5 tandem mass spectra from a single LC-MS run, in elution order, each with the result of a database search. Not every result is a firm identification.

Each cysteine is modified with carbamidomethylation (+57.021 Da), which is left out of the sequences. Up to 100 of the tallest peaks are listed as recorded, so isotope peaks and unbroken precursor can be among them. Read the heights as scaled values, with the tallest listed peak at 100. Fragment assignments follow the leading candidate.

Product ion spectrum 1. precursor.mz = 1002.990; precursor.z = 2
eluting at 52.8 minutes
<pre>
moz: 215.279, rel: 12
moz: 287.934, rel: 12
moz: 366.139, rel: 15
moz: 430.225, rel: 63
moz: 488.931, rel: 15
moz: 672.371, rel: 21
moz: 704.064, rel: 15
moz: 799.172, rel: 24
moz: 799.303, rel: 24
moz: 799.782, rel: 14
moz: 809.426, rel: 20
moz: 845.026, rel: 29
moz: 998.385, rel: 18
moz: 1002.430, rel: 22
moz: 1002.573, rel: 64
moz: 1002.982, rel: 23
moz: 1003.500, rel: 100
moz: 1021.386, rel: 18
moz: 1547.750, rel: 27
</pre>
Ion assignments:
430.23 → y4
672.37 → y6 +NK
809.43 → y7 +H
Candidate peptides:
  DKDVFMTCVVHNKPADK at M+1 (0.60)

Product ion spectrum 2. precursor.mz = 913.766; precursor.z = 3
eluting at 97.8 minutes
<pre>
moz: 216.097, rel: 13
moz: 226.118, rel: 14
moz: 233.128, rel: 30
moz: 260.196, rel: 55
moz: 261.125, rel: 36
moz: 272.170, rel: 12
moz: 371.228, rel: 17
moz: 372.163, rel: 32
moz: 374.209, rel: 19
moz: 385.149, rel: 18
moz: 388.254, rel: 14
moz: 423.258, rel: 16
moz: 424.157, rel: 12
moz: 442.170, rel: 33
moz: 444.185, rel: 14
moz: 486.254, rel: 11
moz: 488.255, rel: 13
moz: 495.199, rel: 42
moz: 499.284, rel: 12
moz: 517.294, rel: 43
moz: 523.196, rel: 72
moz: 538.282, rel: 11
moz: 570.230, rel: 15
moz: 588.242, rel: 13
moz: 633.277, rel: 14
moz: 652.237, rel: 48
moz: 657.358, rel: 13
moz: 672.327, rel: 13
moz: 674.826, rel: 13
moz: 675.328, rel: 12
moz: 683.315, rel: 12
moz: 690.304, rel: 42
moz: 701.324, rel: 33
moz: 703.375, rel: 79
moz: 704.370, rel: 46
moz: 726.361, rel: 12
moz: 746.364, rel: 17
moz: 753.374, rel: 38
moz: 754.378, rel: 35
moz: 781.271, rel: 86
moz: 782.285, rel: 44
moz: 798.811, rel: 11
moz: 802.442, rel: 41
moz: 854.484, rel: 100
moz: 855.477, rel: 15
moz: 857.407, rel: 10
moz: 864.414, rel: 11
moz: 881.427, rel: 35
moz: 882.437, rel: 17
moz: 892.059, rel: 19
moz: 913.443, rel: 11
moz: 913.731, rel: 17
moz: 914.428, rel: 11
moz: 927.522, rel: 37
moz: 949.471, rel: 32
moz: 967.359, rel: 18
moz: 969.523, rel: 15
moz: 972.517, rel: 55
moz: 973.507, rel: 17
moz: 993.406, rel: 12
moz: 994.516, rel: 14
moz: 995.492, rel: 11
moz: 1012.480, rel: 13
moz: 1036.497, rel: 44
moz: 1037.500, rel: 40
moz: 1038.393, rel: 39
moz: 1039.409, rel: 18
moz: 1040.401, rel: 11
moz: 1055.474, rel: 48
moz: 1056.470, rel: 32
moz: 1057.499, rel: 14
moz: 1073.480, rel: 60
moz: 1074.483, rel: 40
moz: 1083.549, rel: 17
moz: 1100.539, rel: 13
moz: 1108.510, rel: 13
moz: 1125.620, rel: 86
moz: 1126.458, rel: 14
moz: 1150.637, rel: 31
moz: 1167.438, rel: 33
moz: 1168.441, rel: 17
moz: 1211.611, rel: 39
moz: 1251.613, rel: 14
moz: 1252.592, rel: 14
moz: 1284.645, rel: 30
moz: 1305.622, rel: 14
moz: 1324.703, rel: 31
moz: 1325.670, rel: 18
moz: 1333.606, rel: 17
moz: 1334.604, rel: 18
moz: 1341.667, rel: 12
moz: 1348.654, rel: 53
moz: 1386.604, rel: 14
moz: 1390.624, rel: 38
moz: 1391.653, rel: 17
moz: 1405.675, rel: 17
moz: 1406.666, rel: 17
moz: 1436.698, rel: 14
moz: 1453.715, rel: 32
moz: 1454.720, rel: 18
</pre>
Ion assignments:
260.20 → y2 +IK
388.25 → y3 +Q
517.29 → y4 +E
703.38 → y5 +W
802.44 → y6 +V
949.47 → y7 +M[+15.9949]
1036.50 → y8 +S
1251.61 → y10 +SQ
1348.65 → y11 +P
674.83 → y11++
1405.68 → y12 +G
588.24 → b5
701.32 → b6 +I
1073.48 → b9 +KED
1333.61 → b11 +PY
1390.62 → b12 +G
371.23 → y3-NH3
499.28 → y4-H2O
972.52 → y8-CH4SO
1284.65 → y11-CH4SO
1341.67 → y12-CH4SO
1252.59 → y21-H2O++
385.15 → b3-H2O
442.17 → b4-H2O
570.23 → b5-H2O
683.32 → b6-H2O
1055.47 → b9-H2O
372.16 → internal-WGQ
444.19 → internal-WEQ
486.25 → internal-IKED
675.33 → y11++ M+1
1037.50 → y8 M+1
1056.47 → b9-H2O M+1
1074.48 → b9 M+1
1334.60 → b11 M+1
Candidate peptides:
  ESWGQIKEDPYGPSQSM[+15.9949]VWEQIK at M+1 (0.99)

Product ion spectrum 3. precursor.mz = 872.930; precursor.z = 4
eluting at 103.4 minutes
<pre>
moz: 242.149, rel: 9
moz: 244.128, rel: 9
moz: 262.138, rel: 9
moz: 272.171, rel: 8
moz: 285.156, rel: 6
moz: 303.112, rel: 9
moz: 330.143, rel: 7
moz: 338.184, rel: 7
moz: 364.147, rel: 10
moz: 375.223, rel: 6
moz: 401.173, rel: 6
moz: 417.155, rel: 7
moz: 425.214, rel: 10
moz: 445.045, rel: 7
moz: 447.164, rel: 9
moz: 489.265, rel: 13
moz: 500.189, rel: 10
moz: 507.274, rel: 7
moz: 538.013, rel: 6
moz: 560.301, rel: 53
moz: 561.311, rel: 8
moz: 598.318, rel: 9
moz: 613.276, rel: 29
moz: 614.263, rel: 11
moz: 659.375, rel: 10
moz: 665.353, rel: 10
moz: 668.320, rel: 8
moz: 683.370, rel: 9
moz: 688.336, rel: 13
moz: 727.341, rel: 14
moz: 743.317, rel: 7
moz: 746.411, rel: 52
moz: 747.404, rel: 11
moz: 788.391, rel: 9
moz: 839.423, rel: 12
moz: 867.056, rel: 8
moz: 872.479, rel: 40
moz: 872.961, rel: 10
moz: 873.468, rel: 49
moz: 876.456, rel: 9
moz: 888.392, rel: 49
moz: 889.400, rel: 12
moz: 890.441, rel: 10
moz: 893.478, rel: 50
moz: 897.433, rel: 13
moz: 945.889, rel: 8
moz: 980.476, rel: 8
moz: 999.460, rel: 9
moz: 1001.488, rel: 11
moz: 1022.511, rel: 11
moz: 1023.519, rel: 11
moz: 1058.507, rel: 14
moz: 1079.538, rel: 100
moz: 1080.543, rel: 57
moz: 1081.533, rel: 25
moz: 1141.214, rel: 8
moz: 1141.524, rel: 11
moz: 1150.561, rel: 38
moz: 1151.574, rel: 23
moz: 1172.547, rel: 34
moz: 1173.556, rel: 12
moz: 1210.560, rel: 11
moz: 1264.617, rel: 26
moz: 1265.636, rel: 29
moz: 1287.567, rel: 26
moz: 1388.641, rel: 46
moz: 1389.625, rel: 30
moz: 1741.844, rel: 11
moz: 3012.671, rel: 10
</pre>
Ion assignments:
262.14 → y2 +DK
375.22 → y3 +L
489.27 → y4 +N
560.30 → y5 +A
659.38 → y6 +V
746.41 → y7 +S
893.48 → y8 +F
1022.51 → y9 +E
1079.54 → y10 +G
1150.56 → y11 +A
1264.62 → y12 +N
303.11 → b3 +ACA
417.16 → b4 +N
1741.84 → b16
244.13 → y2-H2O
876.46 → y8-NH3
688.34 → y13-NH3++
788.39 → y15-NH3++
500.19 → b5-H2O
613.28 → b6-H2O
614.26 → b6-NH3
727.34 → b7-NH3
285.16 → internal-VAN
330.14 → internal-SQN
447.16 → internal-CANT
1023.52 → y9 M+1
1080.54 → y10 M+1
1151.57 → y11 M+1
Candidate peptides:
  ACANTIIEENKPGETIGPISQNAGEFSVANLDK at M+1 (0.85)

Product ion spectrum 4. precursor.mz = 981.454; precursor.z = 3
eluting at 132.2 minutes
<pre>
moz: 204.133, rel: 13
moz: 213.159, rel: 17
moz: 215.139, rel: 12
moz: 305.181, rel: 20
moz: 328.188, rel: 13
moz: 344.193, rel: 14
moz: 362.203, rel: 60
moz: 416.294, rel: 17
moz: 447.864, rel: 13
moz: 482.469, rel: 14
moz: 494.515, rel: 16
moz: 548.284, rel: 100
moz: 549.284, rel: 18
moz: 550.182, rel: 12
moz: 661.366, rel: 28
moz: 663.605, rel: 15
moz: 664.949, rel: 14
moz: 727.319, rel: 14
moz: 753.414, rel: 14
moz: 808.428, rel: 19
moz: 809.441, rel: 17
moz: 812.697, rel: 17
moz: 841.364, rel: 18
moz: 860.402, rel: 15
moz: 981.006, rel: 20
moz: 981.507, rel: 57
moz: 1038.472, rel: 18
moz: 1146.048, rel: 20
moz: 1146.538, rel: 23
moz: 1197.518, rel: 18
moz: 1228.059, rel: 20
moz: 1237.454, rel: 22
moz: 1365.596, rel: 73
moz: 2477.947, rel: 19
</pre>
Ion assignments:
204.13 → y2 +GK
305.18 → y3 +T
362.20 → y4 +G
548.28 → y5 +W
661.37 → y6 +I
808.43 → y7 +F
1197.52 → y10 +CND
1146.05 → y19++
213.16 → b2 +LV
328.19 → b3 +D
344.19 → y4-H2O
549.28 → y5 M+1
Candidate peptides:
  LVDCYFVRPVTCSFCNDFIWGTGK at M+1 (0.50)
  LVDCYFVRPVTCSFCN[+0.9840]DFIWGTGK (0.35)
The 1 Da shift has two readings: isotope or deamidation.

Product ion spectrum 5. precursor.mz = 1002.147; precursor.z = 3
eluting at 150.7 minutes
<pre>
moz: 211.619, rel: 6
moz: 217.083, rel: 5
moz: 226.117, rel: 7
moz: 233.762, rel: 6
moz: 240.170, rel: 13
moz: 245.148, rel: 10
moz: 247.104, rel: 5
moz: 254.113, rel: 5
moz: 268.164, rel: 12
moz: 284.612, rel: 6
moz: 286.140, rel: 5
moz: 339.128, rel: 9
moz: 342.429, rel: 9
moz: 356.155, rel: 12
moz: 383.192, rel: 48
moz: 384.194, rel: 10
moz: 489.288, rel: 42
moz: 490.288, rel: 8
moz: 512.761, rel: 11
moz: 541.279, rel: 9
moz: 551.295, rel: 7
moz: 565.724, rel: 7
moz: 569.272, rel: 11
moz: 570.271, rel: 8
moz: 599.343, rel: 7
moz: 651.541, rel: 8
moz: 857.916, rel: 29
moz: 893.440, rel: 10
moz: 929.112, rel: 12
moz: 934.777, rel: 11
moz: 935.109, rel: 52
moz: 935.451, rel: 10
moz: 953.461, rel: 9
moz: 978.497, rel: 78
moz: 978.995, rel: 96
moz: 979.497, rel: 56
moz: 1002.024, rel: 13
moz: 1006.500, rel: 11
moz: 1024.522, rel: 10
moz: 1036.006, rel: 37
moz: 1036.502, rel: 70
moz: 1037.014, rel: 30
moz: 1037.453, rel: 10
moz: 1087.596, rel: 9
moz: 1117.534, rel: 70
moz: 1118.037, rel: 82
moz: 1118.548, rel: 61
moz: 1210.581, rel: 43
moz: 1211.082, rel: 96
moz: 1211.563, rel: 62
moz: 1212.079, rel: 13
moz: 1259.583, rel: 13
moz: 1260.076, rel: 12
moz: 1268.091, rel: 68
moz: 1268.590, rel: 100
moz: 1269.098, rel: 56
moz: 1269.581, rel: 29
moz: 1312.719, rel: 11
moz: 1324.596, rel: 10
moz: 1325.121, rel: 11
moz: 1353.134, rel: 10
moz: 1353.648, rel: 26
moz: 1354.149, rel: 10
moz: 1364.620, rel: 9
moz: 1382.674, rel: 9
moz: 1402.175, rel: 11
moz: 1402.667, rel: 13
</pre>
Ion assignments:
489.29 → y4
245.15 → y4++
1024.52 → y9
512.76 → y9++
857.92 → y15++
893.44 → y16++ +A
978.50 → y18++ +GL
1036.01 → y19++ +D
1117.53 → y20++ +Y
1210.58 → y21++ +W
1268.09 → y22++ +D
1353.13 → y24++ +GI
934.78 → y25+++ +P
356.16 → b4
1006.50 → y9-H2O
1259.58 → y22-NH3++
339.13 → b4-NH3
268.16 → internal-PGI
286.14 → internal-GID
383.19 → internal-PGID
569.27 → internal-PGIDW
384.19 → internal-PGID M+1
490.29 → y4 M+1
570.27 → internal-PGIDW M+1
935.11 → y25+++ M+1
935.45 → y25+++ M+2
979.00 → y18++ M+1
979.50 → y18++ M+2
1036.50 → y19++ M+1
1118.04 → y20++ M+1
1118.55 → y20++ M+2
1211.08 → y21++ M+1
1260.08 → y22-NH3++ M+1
1268.59 → y22++ M+1
1269.10 → y22++ M+2
Candidate peptides:
  SNPGIDWYDGLAGYLLEDVYSADGTRR at M+1 (0.90)

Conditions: Organism: Mytilus edulis. Recorded for this sample: material: digestive gland mitochondria; extract: phosphoprotein enrichment; treatment: hypoxia-reoxygenation (10 min anoxia, 15 min reoxygenation). Digestion: trypsin. Measurements were performed with Q Exactive as the instrument.